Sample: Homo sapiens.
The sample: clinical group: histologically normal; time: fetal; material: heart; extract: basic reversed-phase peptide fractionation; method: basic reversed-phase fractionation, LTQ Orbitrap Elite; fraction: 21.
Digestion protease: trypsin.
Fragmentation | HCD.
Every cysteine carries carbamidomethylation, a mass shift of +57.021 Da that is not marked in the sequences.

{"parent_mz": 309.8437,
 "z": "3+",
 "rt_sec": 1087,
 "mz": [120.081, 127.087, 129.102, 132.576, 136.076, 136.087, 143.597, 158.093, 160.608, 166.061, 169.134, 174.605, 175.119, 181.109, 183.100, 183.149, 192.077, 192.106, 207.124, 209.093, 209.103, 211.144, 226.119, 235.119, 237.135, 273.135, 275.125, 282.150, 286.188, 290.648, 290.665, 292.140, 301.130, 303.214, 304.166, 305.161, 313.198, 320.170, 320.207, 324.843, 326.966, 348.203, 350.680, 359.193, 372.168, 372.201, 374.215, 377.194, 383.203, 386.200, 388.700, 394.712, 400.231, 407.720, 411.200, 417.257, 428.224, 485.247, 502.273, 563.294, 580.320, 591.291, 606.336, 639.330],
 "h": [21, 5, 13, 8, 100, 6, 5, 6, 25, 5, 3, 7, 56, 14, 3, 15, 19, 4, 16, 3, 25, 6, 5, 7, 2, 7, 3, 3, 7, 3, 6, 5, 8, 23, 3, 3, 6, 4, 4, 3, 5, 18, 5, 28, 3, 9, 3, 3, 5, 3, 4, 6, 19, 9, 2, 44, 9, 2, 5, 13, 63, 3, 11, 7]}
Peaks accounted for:
175.119  y1
303.214  y2
417.257  y3
580.320  y4
290.665  y4 2+
359.193  y5 2+
407.720  y6 2+
211.144  b2
348.203  b3
174.605  b3 2+
158.093  y1-NH3
286.188  y2-NH3
143.597  y2-NH3 2+
400.231  y3-NH3
563.294  y4-NH3
282.150  y4-NH3 2+
350.680  y5-NH3 2+
183.149  a2
320.207  a3
304.166  prec-NH3 3+
207.124  internal-PH-CO
235.119  internal-PH
273.135  internal-HY-CO
301.130  internal-HY
136.076  imm. Y
Putative peptide: LPHYNKR, near certain, 99%
PTMs: none
Calculated monoisotopic mass: 926.5086 Da
Share of listed intensity explained: 64%
Bonds covered: 6 of 6
Protein match: Histone H2B type F-S (H2BC12L, P57053)
Measured neutral mass: 926.509 Da
Stretches of unproven order: none